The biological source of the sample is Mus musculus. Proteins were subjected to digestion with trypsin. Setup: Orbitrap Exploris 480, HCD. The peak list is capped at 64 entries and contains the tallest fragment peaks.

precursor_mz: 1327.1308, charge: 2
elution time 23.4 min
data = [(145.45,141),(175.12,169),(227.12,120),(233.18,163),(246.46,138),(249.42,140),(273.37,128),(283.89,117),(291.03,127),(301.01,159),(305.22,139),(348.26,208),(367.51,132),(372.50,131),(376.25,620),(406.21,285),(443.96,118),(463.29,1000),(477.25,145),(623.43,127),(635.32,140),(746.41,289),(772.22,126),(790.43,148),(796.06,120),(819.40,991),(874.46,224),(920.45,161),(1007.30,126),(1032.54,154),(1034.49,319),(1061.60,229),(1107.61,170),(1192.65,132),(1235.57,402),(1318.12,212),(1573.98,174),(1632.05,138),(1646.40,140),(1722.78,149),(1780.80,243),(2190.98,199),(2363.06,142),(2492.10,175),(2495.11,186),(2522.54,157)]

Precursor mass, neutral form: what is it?
2652.247 Da, which is the difference m/z − 1.00728 multiplied by 2.

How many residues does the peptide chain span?
Residues: 28.

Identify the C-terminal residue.
Arginine [R].

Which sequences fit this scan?
[+304.2071]-ASPGEQGTGGGSQGGSGGTPSGTAGSSR, 0.99

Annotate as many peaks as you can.
y1 at 175.12; y4 at 406.21; y5 at 477.25; y7 at 635.32; y9 at 819.40; y10 at 920.45; y12 at 1034.49; y15 at 1235.57; y21 at 1722.78; y26 at 2190.98; b1 at 376.25; b2 at 463.29; b5 at 746.41; b6 at 874.46; b8 at 1032.54; a1 at 348.26; precursor-H2O++ at 1318.12; tag ion at 305.22

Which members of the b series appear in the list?
b1, b2, b5, b6 and b8.

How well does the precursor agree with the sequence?
Calc. m/z 1327.1221, error +6.6 ppm.

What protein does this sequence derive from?
SNF-related serine/threonine-protein kinase (Snrk, Q8VDU5), residues 595 to 622.

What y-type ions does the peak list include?
y1, y4, y5, y7, y9, y10, y12, y15, y21 and y26.